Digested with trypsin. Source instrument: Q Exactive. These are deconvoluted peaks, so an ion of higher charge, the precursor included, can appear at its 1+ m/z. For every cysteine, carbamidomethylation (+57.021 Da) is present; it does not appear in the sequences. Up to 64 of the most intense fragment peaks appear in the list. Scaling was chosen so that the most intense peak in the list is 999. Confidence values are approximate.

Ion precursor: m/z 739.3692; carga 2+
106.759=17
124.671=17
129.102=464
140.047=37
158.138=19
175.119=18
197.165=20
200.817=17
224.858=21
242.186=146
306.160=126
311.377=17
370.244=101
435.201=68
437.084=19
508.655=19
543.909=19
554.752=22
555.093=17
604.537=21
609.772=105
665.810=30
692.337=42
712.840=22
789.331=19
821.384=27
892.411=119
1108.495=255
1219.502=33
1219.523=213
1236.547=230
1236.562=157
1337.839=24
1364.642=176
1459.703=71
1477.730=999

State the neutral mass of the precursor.
That works out to 1476.724 Da: (m/z − 1.00728) × 2.

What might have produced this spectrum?
LKQSEAEKEEMR [99%]

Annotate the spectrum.
175.119 y1, 306.160 y2, 435.201 y3, 692.337 y5, 821.384 y6, 892.411 y7, 1108.495 y9, 554.752 y9^2, 1236.547 y10, 1364.642 y11, 242.186 b2, 370.244 b3, 1219.523 y10-17, 609.772 y10-18^2, 1477.730 prec

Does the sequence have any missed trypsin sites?
2: after K2 and K8.

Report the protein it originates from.
FERM domain-containing protein (NEMVEDRAFT_v1g247943, A7SXF9), residues 346 to 357.

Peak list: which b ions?
b2 and b3.

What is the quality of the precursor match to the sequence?
Error -0.3 ppm vs. calculated m/z 739.3694.